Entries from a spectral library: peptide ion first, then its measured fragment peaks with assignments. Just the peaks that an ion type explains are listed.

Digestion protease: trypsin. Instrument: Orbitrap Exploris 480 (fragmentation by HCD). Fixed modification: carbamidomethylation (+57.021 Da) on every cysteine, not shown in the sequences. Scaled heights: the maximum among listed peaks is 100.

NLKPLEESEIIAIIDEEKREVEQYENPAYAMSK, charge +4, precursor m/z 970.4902
129.102 = 100 [y1-H2O]
136.075 = 7 [immonium Y]
147.113 = 5 [y1]
183.149 = 13 [int. PL-CO]
200.139 = 42 [a2]
211.143 = 8 [int. PL]
228.133 = 14 [b2]
234.144 = 11 [y2]
242.185 = 4 [int. LK]
340.186 = 8 [int. PLE]
365.184 = 7 [y3]
436.221 = 10 [y4]
469.228 = 7 [int. PLEE]
511.759 = 7 [b9-H2O²⁺]
520.765 = 7 [b9²⁺]
577.307 = 7 [b10²⁺]
599.284 = 7 [y5]
633.849 = 4 [b11²⁺]
685.300 = 8 [int. PLEESE]
767.375 = 18 [y7]
881.419 = 8 [y8]
911.475 = 6 [b8]
1010.459 = 5 [y9]
1040.524 = 23 [b9]
1101.018 = 6 [y18²⁺]
1153.607 = 15 [b10]
1158.522 = 13 [y19²⁺]
1175.235 = 11 [y30³⁺]
1175.571 = 25 [y30³⁺ isotope]
1215.064 = 17 [y20²⁺]
1271.608 = 12 [y21²⁺]
1307.126 = 19 [y22²⁺]
1337.728 = 4 [b12]
1363.669 = 10 [y23²⁺]
How sure: near certain

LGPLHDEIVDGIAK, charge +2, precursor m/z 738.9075
129.102 = 96 [y1-H2O]
130.086 = 50 [y1-NH3]
143.118 = 15 [a2]
147.113 = 93 [y1]
200.140 = 26 [y2-H2O]
218.150 = 100 [y2]
251.151 = 16 [int. LH]
268.165 = 36 [b3]
388.255 = 49 [y4]
490.313 = 26 [a5]
503.284 = 20 [y5]
518.310 = 26 [b5]
548.786 = 74 [y10²⁺]
602.353 = 18 [y6]
653.855 = 49 [y12²⁺]
682.364 = 52 [y13²⁺]
730.389 = 17 [prec-NH3²⁺]
762.381 = 30 [b7]
844.475 = 21 [y8]
875.468 = 34 [b8]
959.508 = 61 [y9]
974.530 = 16 [b9]
1089.569 = 24 [b10]
1096.564 = 59 [y10]
1146.583 = 67 [b11]
1259.677 = 21 [b12]
How sure: near certain

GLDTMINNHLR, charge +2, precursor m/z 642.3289
143.118 = 100 [a2]
171.113 = 40 [b2]
175.119 = 25 [y1]
189.087 = 11 [int. DT-CO]
205.100 = 8 [int. TM-CO]
217.082 = 19 [int. DT]
233.095 = 7 [int. TM]
286.139 = 23 [b3]
288.203 = 15 [y2]
369.175 = 11 [b4-H2O]
383.719 = 9 [y6²⁺]
387.187 = 19 [b4]
425.261 = 11 [y3]
449.239 = 9 [y7²⁺]
499.763 = 11 [y8²⁺]
518.227 = 7 [b5]
539.304 = 17 [y4]
548.271 = 6 [y9-H2O²⁺]
557.277 = 10 [y9²⁺]
636.319 = 10 [y5-NH3]
653.347 = 80 [y5]
749.404 = 11 [y6-NH3]
766.431 = 93 [y6]
880.443 = 7 [y7-NH3]
897.471 = 58 [y7]
981.496 = 5 [y8-NH3]
998.518 = 38 [y8]
1095.535 = 7 [y9-H2O]
1096.526 = 9 [y9-NH3]
1113.545 = 57 [y9]
How sure: near certain

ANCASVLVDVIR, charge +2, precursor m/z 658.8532
133.043 = 35 [immonium C(cam)]
175.119 = 33 [y1]
186.088 = 27 [b2]
288.203 = 17 [y2]
346.118 = 23 [b3]
387.272 = 20 [y3]
502.298 = 19 [y4]
601.368 = 31 [y5]
714.452 = 64 [y6]
813.521 = 33 [y7]
900.551 = 100 [y8]
971.590 = 58 [y9]
1131.616 = 29 [y10]
How sure: near certain

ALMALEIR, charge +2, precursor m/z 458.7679
157.134 = 92 [a2]
158.093 = 5 [y1-NH3]
175.091 = 10 [int. MA-CO]
175.119 = 32 [y1]
185.129 = 39 [b2]
203.084 = 9 [int. MA]
215.139 = 11 [int. LE-CO]
217.136 = 12 [int. LM-CO]
243.134 = 6 [int. LE]
245.131 = 6 [int. LM]
271.179 = 5 [y2-NH3]
288.203 = 30 [y2]
314.173 = 4 [int. ALE]
316.170 = 12 [b3]
417.247 = 11 [y3]
445.213 = 4 [int. MALE]
530.330 = 28 [y4]
601.367 = 70 [y5]
732.407 = 100 [y6]
How sure: near certain